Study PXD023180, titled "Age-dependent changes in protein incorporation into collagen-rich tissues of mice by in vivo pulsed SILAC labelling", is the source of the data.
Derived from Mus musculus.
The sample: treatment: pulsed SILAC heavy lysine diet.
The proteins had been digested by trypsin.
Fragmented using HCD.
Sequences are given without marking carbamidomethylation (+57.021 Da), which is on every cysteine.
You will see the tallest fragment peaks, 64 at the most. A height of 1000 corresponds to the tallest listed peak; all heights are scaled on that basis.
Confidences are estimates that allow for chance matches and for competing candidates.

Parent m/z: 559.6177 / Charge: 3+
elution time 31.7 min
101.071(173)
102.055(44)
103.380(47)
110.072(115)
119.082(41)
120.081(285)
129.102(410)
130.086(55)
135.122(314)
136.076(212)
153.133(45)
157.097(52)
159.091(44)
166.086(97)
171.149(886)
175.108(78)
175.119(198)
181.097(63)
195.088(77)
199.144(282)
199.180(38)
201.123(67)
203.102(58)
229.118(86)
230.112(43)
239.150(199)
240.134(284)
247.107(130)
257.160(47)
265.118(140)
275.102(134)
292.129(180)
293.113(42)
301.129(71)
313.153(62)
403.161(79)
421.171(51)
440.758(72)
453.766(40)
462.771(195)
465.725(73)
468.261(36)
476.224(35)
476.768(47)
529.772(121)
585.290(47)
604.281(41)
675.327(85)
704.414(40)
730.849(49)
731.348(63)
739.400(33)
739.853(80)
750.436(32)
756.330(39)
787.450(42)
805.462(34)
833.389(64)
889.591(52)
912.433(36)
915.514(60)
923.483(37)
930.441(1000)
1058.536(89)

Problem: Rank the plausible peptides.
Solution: VVEYQKPGTAQWDR - high, 99%

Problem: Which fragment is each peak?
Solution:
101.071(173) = imm(Q)
102.055(44) = imm(E)
103.380(47) = unknown
110.072(115) = unknown
119.082(41) = unknown
120.081(285) = unknown
129.102(410) = unknown
130.086(55) = unknown
135.122(314) = unknown
136.076(212) = imm(Y)
153.133(45) = unknown
157.097(52) = unknown
159.091(44) = imm(W)
166.086(97) = unknown
171.149(886) = a2
175.108(78) = unknown
175.119(198) = y1
181.097(63) = unknown
195.088(77) = unknown
199.144(282) = b2
199.180(38) = unknown
201.123(67) = internal VE-CO
203.102(58) = unknown
229.118(86) = internal VE
230.112(43) = internal GTA
239.150(199) = unknown
240.134(284) = unknown
247.107(130) = unknown
257.160(47) = internal QK
265.118(140) = internal EY-CO
275.102(134) = internal EY-H2O
292.129(180) = internal YQ
293.113(42) = internal EY
301.129(71) = unknown
313.153(62) = unknown
403.161(79) = internal EYQ-H2O
421.171(51) = internal EYQ
440.758(72) = unknown
453.766(40) = unknown
462.771(195) = unknown
465.725(73) = y8 2+
468.261(36) = unknown
476.224(35) = y3
476.768(47) = unknown
529.772(121) = y9 2+
585.290(47) = y10-NH3 2+
604.281(41) = y4
675.327(85) = unknown
704.414(40) = unknown
730.849(49) = y12-H2O 2+
731.348(63) = y12-NH3 2+
739.400(33) = unknown
739.853(80) = y12 2+
750.436(32) = unknown
756.330(39) = unknown
787.450(42) = unknown
805.462(34) = unknown
833.389(64) = y7
889.591(52) = unknown
912.433(36) = y8-H2O
915.514(60) = unknown
923.483(37) = unknown
930.441(1000) = y8
1058.536(89) = y9

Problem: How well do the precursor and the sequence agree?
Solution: Calc. m/z 559.6179, error -0.3 ppm.